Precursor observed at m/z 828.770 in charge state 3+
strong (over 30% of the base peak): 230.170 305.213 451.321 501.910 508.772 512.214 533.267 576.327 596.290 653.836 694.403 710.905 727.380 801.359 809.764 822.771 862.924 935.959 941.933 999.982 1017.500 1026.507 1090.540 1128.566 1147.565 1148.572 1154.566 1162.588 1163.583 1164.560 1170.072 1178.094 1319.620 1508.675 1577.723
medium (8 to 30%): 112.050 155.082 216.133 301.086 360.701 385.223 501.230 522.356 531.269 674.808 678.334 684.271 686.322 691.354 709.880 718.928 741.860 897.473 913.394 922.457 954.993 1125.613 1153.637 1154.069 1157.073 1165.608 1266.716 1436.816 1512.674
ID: [TMTpro]-GVDDNQDYNRPVINEK[TMTpro], 0.45
Annotated peaks: y1 451.32, y3 694.40, y9 1436.82, y12(2+) 897.47, y13(2+) 954.99, b3 576.33, b4 691.35, b15(2+) 1017.50, precursor-H2O(3+) 822.77, tag ion 305.21

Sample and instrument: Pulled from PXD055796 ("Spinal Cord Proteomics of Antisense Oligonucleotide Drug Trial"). The sample material stems from Homo sapiens. Sample details: run type: fraction series; material: spinal cord tissue; extract: high-pH reversed-phase peptide fraction; fraction: 55. Proteins were digested with trypsin. MS/MS on Orbitrap Astral, fragmentation by HCD.